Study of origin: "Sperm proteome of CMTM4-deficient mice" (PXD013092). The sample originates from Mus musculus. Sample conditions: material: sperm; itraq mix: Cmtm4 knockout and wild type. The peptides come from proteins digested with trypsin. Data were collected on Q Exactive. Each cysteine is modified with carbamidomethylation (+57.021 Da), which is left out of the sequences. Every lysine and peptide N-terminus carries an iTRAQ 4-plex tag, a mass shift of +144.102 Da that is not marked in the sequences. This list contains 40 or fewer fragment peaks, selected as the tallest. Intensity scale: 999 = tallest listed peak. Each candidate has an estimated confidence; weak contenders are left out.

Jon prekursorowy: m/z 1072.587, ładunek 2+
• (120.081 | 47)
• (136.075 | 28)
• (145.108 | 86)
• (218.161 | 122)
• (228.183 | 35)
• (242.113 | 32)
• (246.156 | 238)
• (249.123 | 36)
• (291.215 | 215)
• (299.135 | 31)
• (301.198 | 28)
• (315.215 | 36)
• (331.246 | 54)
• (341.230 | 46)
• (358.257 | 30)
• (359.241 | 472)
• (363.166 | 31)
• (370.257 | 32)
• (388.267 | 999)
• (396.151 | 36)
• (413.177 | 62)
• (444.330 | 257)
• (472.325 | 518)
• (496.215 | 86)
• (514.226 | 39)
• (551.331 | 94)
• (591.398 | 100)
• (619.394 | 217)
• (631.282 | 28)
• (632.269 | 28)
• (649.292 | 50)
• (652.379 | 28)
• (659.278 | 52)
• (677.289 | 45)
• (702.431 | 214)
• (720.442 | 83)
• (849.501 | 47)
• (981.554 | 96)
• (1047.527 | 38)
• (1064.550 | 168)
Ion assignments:
ion	m/z
imm. F	120.081
imm. Y	136.075
cleaved tag	145.108
a1	218.161
internal PGS	242.113
b1	246.156
internal FT	249.123
y1	291.215
internal PGSG	299.135
a2	331.246
b2-H2O	341.230
b2	359.241
internal TFN	363.166
y2-H2O	370.257
y2	388.267
internal PGSGN	413.177
a3	444.330
b3	472.325
internal PGSGNT	514.226
y3	551.331
a4	591.398
b4	619.394
y4	652.379
b5-H2O	702.431
b5	720.442
b6-H2O	849.501
b7	981.554
y9-NH3	1047.527
y9	1064.550
Sequence: TLLFTFNVPGSGNTYPK - secure, 99%
Mods: only the fixed ones
Theoretical neutral mass: 2143.1557 Da
Share of listed intensity explained: 91%
Bonds covered: 11 of 16
Source protein: PAT complex subunit CCDC47 (Ccdc47, Q9D024)
Location: 358-374
Observed mass: 2143.159 Da
Order taken from the database: F6-N7, P9-N13